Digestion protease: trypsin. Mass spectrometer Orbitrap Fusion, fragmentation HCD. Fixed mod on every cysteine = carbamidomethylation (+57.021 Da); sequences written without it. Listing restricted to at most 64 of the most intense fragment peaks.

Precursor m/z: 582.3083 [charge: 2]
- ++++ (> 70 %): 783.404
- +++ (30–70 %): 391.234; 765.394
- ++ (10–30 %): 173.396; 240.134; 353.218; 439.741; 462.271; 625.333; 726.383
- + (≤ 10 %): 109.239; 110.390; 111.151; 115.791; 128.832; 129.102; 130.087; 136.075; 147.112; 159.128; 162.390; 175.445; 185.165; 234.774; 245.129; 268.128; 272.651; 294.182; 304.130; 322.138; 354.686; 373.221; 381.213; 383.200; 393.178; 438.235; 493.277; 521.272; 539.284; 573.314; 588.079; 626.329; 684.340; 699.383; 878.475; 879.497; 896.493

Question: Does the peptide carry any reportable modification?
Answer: Yes; cyclisation to pyroglutamate on the N-terminus.

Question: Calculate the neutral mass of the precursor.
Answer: It comes to 1162.602 Da, via (m/z − 1.00728) × 2.

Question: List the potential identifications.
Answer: (pyro)-QGVIGTYAPFK - 0.99

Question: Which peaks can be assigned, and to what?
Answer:
  783.404 y7
  391.234 y3
  765.394 y7-H2O
  353.218 a4
  625.333 y5
  462.271 y4
  726.383 y6
  439.741 y8-H2O²⁺
  240.134 a3
  383.200 y7-H2O²⁺
  521.272 b6-H2O
  381.213 b4
  878.475 y8-H2O
  147.112 y1
  896.493 y8
  268.128 b3
  684.340 b7-H2O
  294.182 y2
  373.221 y3-H2O
  539.284 b6
  438.235 b5
  304.130 internal-GTY-H2O
  245.129 internal-PF
  130.087 y1-NH3
  322.138 internal-GTY
  354.686 y6-H2O²⁺
  393.178 internal-GTYA
  136.075 imm Y
  129.102 y1-H2O

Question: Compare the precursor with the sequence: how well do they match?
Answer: Theory gives m/z 582.3084; the error is then -0.2 ppm.

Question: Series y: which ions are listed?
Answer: y1, y2, y3, y4, y5, y6, y7 and y8.

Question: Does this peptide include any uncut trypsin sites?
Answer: No, none.

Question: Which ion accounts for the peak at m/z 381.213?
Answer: m/z 381.213: b4, the first 4 residues (QGVI), charge 1+.